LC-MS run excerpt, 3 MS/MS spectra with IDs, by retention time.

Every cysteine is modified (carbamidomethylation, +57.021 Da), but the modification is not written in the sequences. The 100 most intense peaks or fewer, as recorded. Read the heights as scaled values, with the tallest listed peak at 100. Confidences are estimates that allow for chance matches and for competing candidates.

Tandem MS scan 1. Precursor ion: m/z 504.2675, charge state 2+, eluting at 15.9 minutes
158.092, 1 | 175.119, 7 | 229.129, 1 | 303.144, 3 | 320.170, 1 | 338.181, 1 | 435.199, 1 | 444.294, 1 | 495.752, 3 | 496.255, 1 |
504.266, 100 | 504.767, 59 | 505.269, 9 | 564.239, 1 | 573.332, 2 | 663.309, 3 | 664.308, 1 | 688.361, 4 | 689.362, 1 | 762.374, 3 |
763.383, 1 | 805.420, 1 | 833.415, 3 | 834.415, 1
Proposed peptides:
1) YRDEVVAR, firm
Fragment ions: y1-NH3 = 158.092 | y1 = 175.119 | y2-NH3 = 229.129 | b2-NH3 = 303.144 | b2 = 320.170 | b3 = 435.199 | y4 = 444.294 | prec-NH3++ = 495.752 | prec-NH3++ 13C = 496.255 | prec++ = 504.266 | prec++ 13C = 504.767 | prec++ 13C2 = 505.269 | b4 = 564.239 | y5 = 573.332 | b5 = 663.309 | b5 13C = 664.308 | y6 = 688.361 | y6 13C = 689.362 | b6 = 762.374 | b6 13C = 763.383 | a7 = 805.420 | b7 = 833.415 | b7 13C = 834.415

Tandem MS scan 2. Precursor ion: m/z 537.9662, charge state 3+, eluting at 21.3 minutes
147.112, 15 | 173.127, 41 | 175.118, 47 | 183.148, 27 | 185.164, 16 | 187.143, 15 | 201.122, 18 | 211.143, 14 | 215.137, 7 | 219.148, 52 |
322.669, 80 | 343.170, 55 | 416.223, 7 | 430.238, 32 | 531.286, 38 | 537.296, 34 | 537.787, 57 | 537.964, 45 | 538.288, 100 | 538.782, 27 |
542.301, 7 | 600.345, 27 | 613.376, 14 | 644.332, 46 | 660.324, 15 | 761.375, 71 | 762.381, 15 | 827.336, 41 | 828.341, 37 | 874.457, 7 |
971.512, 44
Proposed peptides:
1) RADAKVPLTETAPSR, firm
Fragment ions: y1 = 175.118 | PL-CO internal = 183.148 | LT-CO internal = 187.143 | PL internal = 211.143 | LT internal = 215.137 | b3 = 343.170 | y4 = 430.238 | y5 = 531.286 | prec+++ = 537.964 | b5 = 542.301 | y6 = 660.324 | y7 = 761.375 | y7 13C = 762.381 | y8 = 874.457 | y9 = 971.512

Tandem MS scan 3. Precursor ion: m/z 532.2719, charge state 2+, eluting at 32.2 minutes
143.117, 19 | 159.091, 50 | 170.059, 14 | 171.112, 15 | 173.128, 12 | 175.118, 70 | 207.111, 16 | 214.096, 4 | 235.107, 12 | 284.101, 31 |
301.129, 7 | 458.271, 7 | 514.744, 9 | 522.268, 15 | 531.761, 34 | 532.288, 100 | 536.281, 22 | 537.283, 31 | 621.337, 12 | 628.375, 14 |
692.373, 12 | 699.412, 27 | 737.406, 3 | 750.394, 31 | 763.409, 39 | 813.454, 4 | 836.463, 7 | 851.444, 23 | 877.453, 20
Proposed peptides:
1) WNAAVM(+15.99)VTR, firm
Fragment ions: AV-CO internal = 143.117 | imm W = 159.091 | AV internal = 171.112 | y1 = 175.118 | b2-NH3 = 284.101 | b2 = 301.129 | y4-CH4SO = 458.271 | y4 = 522.268 | y5 = 621.337 | y6-CH4SO = 628.375 | y6 = 692.373 | y7-CH4SO = 699.412 | y7 = 763.409 | y8-CH4SO = 813.454 | y8 = 877.453

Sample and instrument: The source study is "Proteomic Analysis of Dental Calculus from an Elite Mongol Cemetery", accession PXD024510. Enzyme: trypsin. Acquisition was done on Q Exactive.